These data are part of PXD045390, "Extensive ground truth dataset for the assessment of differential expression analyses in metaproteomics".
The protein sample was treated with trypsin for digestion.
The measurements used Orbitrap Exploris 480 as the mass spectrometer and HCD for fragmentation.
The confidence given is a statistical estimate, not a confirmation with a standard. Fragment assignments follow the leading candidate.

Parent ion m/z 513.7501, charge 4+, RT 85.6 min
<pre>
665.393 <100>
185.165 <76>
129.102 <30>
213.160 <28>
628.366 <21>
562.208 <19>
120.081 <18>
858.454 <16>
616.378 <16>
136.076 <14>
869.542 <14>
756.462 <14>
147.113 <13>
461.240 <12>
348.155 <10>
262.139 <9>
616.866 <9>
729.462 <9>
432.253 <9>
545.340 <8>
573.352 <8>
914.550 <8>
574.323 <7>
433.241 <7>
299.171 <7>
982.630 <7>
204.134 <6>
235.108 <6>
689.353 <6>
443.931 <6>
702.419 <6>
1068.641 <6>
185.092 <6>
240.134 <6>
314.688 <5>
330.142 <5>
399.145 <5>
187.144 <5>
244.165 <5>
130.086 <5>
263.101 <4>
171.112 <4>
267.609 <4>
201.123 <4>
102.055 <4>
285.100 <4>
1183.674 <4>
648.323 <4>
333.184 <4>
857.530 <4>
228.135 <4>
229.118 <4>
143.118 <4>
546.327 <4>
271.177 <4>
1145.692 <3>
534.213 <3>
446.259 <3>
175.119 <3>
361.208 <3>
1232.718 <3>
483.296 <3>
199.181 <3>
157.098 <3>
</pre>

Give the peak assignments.
ion	m/z
y1	147.113
y2	204.134
y4	446.259
y6	648.323
y8	858.454
y12(2+)	689.353
b2	285.100
b3	399.145
b4	562.208
y1-H2O	129.102
y1-NH3	130.086
a4	534.213
Imm-E	102.055
Imm-F	120.081
Imm-Y	136.076

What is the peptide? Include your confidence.
1. M[+15.9949]HNYLDFEKPISDLEGK - almost certain
Likely co-fragmented peptide: IVPSYLLKPVAVDK (3+, m/z 514.65): b2 213.160, y2 262.139, y3 361.208, y6 628.366, y7 756.462, y8 869.542, y9 982.630, y10 1145.692, y11 1232.718